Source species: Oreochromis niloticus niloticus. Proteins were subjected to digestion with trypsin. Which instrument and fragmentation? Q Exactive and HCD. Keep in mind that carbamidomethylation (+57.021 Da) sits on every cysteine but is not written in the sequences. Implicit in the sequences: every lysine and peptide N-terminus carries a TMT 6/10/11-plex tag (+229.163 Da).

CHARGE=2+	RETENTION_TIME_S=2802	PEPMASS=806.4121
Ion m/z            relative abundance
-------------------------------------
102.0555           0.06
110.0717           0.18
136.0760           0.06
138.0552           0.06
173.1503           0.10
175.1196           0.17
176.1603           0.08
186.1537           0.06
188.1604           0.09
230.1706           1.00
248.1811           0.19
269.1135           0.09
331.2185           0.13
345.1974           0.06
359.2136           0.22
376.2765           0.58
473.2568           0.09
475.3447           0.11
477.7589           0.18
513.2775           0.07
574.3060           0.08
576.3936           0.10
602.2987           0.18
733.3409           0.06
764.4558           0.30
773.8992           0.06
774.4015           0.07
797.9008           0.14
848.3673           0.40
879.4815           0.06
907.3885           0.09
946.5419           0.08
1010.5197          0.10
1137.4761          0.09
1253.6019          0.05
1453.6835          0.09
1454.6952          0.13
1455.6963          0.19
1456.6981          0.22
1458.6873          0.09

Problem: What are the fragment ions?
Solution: 376.28 [y1], 475.34 [y2], 576.39 [y3], 764.46 [y5], 879.48 [y6], 1010.52 [y7], 1253.60 [y9], 359.21 [b1], 473.26 [b2], 602.30 [b3], 733.34 [b4], 848.37 [b5], 1137.48 [b8], 331.22 [a1], 574.31 [a3], 797.90 [p-NH3++], 102.06 [imm(E)], 230.17 [tag ion]

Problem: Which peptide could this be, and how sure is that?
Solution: ENEMN(+0.98)GMTVK
Est. probability: 0.99

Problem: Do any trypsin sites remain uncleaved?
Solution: None present.

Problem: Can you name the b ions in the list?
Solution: b1, b2, b3, b4, b5 and b8.

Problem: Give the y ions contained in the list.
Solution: y1, y2, y3, y5, y6, y7 and y9.